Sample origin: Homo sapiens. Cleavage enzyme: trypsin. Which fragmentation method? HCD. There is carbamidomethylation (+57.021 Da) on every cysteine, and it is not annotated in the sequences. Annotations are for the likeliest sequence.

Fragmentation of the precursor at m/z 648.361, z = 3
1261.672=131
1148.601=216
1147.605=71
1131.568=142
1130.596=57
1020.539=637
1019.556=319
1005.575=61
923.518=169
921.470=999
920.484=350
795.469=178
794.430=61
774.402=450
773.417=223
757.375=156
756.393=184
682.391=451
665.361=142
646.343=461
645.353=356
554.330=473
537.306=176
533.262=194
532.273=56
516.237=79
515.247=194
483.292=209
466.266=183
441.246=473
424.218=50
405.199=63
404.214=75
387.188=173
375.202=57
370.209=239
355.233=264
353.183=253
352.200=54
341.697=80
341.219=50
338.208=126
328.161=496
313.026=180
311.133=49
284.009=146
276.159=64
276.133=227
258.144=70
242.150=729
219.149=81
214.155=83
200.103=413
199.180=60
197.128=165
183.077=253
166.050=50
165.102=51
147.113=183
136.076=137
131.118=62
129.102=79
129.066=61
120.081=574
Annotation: imm(F) 120.081; y1-H2O 129.102; y1 147.113; b2-NH3 183.077; b2 200.103; int. QL-CO 214.155; int. QL 242.150; y2-H2O 258.144; int. FQ 276.133; y2 276.159; b3-NH3 311.133; b3 328.161; int. LQV 341.219; int. QLL 355.233; int. QQL 370.209; int. QVF 375.202; y3-H2O 387.188; y3 405.199; b4-NH3 424.218; b4 441.246; int. QQLL 483.292; y4-H2O 515.247; y4-NH3 516.237; y4 533.262; b5-NH3 537.306; b5 554.330; y5 646.343; b6-NH3 665.361; b6 682.391; y6-H2O 756.393; y6-NH3 757.375; y6 774.402; b7 795.469; y7 921.470; b9-NH3 1005.575; y8 1020.539; y9-H2O 1130.596; y9-NH3 1131.568; y9 1148.601; y10 1261.672
Matches: {"AQQLLQLQVFQLQQ[Deamidated]EK": "55%", "AQQLLQLQVFQLQ[Deamidated]QEK": "35%", "AQQLLQLQVFQ[Deamidated]LQQEK": "5%"}
The site of the modification is ambiguous.
Observed mass: 1942.061 Da